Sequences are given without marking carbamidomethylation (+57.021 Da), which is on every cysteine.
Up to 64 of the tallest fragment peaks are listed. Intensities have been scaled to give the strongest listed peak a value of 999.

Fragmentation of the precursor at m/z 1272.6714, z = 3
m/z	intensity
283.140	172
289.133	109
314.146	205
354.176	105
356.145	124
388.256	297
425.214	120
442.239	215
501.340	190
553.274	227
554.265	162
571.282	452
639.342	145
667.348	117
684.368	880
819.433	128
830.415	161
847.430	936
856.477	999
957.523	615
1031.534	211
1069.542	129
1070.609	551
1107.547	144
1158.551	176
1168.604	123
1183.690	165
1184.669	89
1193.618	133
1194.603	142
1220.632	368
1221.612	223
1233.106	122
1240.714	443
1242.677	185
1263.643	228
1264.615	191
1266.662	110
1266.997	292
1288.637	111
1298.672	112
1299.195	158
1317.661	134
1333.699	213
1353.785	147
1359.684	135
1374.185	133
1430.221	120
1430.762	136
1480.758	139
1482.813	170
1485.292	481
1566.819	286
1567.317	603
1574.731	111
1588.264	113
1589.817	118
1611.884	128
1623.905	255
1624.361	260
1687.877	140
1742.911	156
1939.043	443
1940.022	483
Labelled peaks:
mz,ion
388.256,y4
501.340,y5 +L
856.477,y8 +PEE
957.523,y9 +T
1070.609,y10 +L
1183.690,y11 +I
1240.714,y12 +G
1353.785,y13 +L
1482.813,y14 +E
1611.884,y15 +E
1742.911,y16 +M
1939.043,y18 +PV
1298.672,y23^2
1485.292,y26^2 +PYI
1566.819,y27^2 +Y
1687.877,y29^2 +EI
314.146,b4
442.239,b5 +K
571.282,b6 +E
684.368,b7 +I
847.430,b8 +Y
1107.547,b10 +PY
1220.632,b11 +I
1333.699,b12 +L
667.348,b12^2
1589.817,b14 +QQ
1288.637,b22^2
1430.221,b25^2 +GIL
1480.758,b26^2 +T
425.214,b5-17
553.274,b6-18
554.265,b6-17
830.415,b8-17
819.433,a8
1266.662,precursor-18^3
1266.997,precursor-17^3
289.133,internal CK
356.145,internal PEE
1567.317,y27^2 13C
Likeliest peptide: AAGNKEIYPYILQQCKPVMEELGILTPEELGLAK (very high)
Formula: C172H279N41O52S2; Theoretical neutral mass: 3814.9889 Da; Error: +0.9 ppm; Share of listed intensity explained: 73%; Protein: Cytochrome c oxidase subunit 5A, mitochondrial (NEMVEDRAFT_v1g175253, A7SX99); Residues: 77-110; Taxon: Nematostella vectensis; Observed mass: 3814.992 Da; Stretches of unproven order: A1-N4, P9-Y10, C15-K16, P17-V18, P27-E29, G31-K34

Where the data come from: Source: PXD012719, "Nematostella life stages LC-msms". The sample was prepared from Nematostella vectensis. The peptides result from digestion with trypsin. Instrument and fragmentation method: Q Exactive, HCD.